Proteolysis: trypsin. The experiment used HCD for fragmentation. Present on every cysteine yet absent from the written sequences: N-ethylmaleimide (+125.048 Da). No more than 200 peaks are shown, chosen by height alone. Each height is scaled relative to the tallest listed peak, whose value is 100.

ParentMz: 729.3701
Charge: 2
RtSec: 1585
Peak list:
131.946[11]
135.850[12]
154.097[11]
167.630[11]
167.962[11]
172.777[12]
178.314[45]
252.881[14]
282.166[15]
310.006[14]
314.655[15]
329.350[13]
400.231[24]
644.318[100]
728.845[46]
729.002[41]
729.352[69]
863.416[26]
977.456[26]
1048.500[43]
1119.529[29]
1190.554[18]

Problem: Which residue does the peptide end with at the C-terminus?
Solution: Arginine (R)

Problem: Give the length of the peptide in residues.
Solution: 15 amino acid residues.

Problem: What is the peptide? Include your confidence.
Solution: GLPAAANSSTSTPQR
Confidence in the match: 99%
Lower-ranked matches: none

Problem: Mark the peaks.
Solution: 400.231 y3, 863.416 y8, 977.456 y9, 1048.500 y10, 1119.529 y11, 1190.554 y12, 644.318 y13^2

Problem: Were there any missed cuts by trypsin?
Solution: Count: 0.

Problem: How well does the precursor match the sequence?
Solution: The error is -0.9 ppm, given a calculated m/z of 729.3708.

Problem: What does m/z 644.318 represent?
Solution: For m/z 644.318, the assignment is y13^2: the last 13 residues (PAAANSSTSTPQR), charge 2+.

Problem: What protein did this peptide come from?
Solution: Methionine aminopeptidase (FGENESH: predicted gene_7.460, A0A0K3CER6, Rhodotorula toruloides), residues 18 to 32.